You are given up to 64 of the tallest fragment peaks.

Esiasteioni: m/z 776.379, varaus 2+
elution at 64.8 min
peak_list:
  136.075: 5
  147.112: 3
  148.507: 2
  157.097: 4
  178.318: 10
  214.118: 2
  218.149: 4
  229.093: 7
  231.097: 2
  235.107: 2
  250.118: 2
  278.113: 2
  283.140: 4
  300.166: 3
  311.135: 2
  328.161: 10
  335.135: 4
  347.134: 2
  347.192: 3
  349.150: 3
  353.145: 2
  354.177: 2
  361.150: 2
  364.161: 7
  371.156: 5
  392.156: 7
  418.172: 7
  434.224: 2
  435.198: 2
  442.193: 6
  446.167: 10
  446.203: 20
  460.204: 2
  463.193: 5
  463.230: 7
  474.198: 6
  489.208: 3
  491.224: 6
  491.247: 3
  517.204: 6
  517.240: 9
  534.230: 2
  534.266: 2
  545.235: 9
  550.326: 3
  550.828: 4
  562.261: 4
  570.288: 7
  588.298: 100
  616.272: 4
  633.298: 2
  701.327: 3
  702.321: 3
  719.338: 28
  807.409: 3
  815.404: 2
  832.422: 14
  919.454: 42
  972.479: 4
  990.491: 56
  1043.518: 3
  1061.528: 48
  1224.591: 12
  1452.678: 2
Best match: VGGNYAASLMPGSEAK
Confidence in the match: very high
Modifications: none
Calculated monoisotopic mass: 1550.7399 Da
Matched intensity: 71%
Bonds covered: 15 of 15
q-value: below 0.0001
Measured neutral mass: 1550.743 Da
Order not shown by the fragments: none
Peaks accounted for: imm(Y) (136.075); y1 (147.112); b2 (157.097); b3 (214.118); y2 (218.149); internal-GGN (229.093); internal-YA (235.107); internal-NY-CO (250.118); internal-NY (278.113); a4 (300.166); b4-NH3 (311.135); b4 (328.161); internal-GNY (335.135); y3 (347.192); internal-NYA (349.150); internal-PGSE (371.156); internal-GGNY (392.156); y4 (434.224); internal-PGSEA (442.193); a5 (463.230); b5-NH3 (474.198); b5 (491.224); y5 (491.247); a6 (534.266); b6-NH3 (545.235); b6 (562.261); y6-H2O (570.288); y6 (588.298); b7-NH3 (616.272); b7 (633.298); y7-H2O (701.327); b8-H2O (702.321); y7 (719.338); b9-H2O (815.404); y8 (832.422); y9 (919.454); y10-H2O (972.479); y10 (990.491); y12 (1224.591); y15 (1452.678)

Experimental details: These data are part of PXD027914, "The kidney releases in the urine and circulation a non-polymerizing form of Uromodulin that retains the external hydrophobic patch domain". The sample: organism: Homo sapiens; method: Orbitrap Fusion Lumos, trypsin digest, EThcD. The protein sample was treated with trypsin for digestion. The spectra were recorded with HCD fragmentation.